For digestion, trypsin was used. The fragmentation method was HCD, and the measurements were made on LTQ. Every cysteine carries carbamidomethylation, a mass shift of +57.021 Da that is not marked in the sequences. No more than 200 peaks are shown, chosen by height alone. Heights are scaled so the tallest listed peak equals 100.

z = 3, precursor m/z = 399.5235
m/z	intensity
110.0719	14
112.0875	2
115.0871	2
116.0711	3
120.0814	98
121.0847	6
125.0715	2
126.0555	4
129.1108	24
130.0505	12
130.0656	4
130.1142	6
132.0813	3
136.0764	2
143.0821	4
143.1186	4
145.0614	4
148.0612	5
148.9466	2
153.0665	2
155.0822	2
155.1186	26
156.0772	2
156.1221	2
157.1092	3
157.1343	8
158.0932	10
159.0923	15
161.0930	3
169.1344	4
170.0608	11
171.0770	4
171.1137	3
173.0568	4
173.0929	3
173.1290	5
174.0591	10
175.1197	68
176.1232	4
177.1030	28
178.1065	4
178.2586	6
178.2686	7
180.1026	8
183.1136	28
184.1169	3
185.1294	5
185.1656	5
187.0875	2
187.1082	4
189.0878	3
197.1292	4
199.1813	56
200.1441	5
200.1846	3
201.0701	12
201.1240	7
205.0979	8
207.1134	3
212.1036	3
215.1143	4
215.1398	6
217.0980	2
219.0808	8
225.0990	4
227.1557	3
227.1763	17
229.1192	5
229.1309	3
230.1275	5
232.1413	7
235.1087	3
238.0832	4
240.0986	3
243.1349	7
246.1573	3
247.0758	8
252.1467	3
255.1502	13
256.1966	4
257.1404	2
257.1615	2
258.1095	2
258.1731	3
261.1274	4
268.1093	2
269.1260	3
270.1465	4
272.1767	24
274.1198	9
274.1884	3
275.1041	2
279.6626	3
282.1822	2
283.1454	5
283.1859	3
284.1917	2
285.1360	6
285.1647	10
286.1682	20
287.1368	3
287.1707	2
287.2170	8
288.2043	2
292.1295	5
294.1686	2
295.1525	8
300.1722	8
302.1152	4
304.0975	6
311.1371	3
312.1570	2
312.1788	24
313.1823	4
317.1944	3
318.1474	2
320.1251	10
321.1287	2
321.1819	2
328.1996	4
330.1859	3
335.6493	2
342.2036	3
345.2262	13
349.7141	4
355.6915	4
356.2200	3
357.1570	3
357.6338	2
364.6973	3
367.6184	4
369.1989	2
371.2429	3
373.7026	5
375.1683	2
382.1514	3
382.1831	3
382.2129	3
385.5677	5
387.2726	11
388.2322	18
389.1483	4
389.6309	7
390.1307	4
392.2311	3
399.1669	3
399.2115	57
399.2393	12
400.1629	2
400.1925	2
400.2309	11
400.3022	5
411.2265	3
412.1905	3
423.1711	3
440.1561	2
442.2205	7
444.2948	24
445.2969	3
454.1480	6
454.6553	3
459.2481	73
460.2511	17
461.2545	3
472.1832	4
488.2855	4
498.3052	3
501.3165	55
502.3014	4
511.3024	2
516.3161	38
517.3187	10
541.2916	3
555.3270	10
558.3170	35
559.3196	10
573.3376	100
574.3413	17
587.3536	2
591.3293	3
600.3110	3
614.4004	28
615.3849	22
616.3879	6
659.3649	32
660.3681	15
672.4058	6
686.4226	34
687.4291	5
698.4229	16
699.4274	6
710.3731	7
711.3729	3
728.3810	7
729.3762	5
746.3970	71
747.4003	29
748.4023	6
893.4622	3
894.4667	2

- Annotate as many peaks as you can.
  175.1197 -> y1 +R; 312.1788 -> y2 +H; 459.2481 -> y3 +F; 230.1275 -> y3++; 558.3170 -> y4 +V; 279.6626 -> y4++; 659.3649 -> y5 +T; 330.1859 -> y5++; 746.3970 -> y6 +S; 373.7026 -> y6++; 893.4622 -> y7 +F; 247.0758 -> b2 +MD; 304.0975 -> b3 +G; 157.1092 -> y1-H2O; 158.0932 -> y1-NH3; 294.1686 -> y2-H2O; 295.1525 -> y2-NH3; 442.2205 -> y3-NH3; 541.2916 -> y4-NH3; 321.1819 -> y5-H2O++; 728.3810 -> y6-H2O; 364.6973 -> y6-H2O++; 219.0808 -> a2; 274.1198 -> int(GFS-H2O); 292.1295 -> int(GFS); 320.1251 -> int(DGF); 110.0719 -> imm H; 112.0875 -> imm R-NH3; 120.0814 -> imm F; 121.0847 -> imm F M+1; 176.1232 -> y1 M+1; 313.1823 -> y2 M+1; 321.1287 -> int(DGF) M+1; 460.2511 -> y3 M+1; 461.2545 -> y3 M+2; 559.3196 -> y4 M+1; 660.3681 -> y5 M+1; 747.4003 -> y6 M+1; 748.4023 -> y6 M+2; 894.4667 -> y7 M+1

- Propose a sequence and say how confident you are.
  MDGFSTVFHR - 99%

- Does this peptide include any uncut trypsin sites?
  None present.